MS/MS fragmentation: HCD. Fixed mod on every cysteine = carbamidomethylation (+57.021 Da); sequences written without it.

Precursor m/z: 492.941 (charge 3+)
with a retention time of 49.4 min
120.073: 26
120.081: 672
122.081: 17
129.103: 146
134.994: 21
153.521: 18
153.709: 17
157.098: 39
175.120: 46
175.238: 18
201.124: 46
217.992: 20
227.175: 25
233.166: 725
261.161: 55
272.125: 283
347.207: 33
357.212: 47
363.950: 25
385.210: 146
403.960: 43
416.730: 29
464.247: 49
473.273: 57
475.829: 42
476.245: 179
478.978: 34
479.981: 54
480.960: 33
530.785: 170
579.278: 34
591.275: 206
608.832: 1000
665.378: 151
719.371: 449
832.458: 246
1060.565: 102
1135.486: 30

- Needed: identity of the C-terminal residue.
  Arginine (R)

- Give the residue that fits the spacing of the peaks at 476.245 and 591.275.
  gap=115.030; residue=aspartate (D); residue mass=115.027

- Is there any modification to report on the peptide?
  No modifications to list.

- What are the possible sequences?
  FIGVDLIKDEATR
Conf.: very high, 99%

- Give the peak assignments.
  175.120 y1 | 347.207 y3 | 476.245 y4 | 591.275 y5 | 719.371 y6 | 832.458 y7 | 416.730 y7(2+) | 473.273 y8(2+) | 1060.565 y9 | 530.785 y9(2+) | 608.832 y11(2+) | 665.378 y12(2+) | 261.161 b2 | 233.166 a2 | 129.103 GV-CO internal | 157.098 GV internal | 227.175 LI internal | 272.125 GVD internal | 357.212 IKD internal | 385.210 IGVD internal | 120.081 immonium F

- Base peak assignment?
  m/z 608.832 is labelled y11(2+), which refers to the last 11 residues (GVDLIKDEATR), charge 2+.